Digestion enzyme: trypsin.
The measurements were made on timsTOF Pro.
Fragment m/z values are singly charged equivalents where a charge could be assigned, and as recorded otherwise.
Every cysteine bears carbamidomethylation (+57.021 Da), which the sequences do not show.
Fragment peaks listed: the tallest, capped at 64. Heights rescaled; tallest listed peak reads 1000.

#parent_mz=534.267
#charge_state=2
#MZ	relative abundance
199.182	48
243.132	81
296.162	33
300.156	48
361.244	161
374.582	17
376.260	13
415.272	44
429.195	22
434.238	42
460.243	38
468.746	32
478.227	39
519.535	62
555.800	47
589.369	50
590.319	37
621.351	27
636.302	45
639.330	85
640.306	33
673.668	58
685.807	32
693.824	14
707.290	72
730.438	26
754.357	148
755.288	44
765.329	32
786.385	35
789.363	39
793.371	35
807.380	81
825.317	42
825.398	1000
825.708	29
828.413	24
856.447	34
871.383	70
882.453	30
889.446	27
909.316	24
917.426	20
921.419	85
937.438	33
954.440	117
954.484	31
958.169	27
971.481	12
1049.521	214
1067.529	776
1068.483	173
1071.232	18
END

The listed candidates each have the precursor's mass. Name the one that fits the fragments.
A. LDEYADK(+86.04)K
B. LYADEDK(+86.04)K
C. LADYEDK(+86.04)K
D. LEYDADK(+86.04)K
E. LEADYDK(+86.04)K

E; LEADYDK(+86.04)K. Per candidate, the matched b and y ions number 4 for A, 4 for B, 5 for C, 6 for D and 9 for E.

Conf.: 85%
Peak assignments:
243.13 → b2
296.16 → b3-H2O
361.24 → y2
429.20 → b4
639.33 → y4
707.29 → b6
754.36 → y5
807.38 → y6-H2O
825.40 → y6
921.42 → b7
954.44 → y7
1067.53 → p